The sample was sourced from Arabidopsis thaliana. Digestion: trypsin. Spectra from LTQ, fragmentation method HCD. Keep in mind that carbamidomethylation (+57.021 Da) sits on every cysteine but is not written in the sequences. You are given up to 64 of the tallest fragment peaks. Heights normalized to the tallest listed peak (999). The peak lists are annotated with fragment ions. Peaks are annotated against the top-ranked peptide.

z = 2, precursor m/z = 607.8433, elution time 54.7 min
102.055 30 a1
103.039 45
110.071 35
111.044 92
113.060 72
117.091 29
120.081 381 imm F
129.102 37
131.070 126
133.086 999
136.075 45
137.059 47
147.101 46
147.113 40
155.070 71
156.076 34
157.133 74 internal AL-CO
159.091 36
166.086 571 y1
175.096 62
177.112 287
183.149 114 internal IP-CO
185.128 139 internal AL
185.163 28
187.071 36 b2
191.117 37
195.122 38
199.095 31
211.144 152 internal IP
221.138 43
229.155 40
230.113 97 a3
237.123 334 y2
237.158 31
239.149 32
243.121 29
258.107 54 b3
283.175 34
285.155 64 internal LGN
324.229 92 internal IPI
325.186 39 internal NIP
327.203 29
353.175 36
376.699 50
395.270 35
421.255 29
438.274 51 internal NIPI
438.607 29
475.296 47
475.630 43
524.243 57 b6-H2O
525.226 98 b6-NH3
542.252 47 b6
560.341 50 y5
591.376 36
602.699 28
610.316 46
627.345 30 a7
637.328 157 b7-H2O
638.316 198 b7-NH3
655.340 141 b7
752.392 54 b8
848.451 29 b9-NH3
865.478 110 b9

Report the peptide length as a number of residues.
The peptide is 12 residues long.

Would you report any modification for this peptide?
No, there is none to report.

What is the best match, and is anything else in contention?
1. EGALGNIPIIAF, 0.99

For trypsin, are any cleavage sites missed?
No.

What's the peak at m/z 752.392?
At m/z 752.392: b8, corresponding to the first 8 residues (EGALGNIP), charge 1+.

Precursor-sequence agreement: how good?
By calculation the m/z is 607.8426, which means an error of +1.1 ppm.

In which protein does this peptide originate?
Small ribosomal subunit protein uS2z (RPSaA, Q08682), residues 140 to 151 (shared; other genes: 1).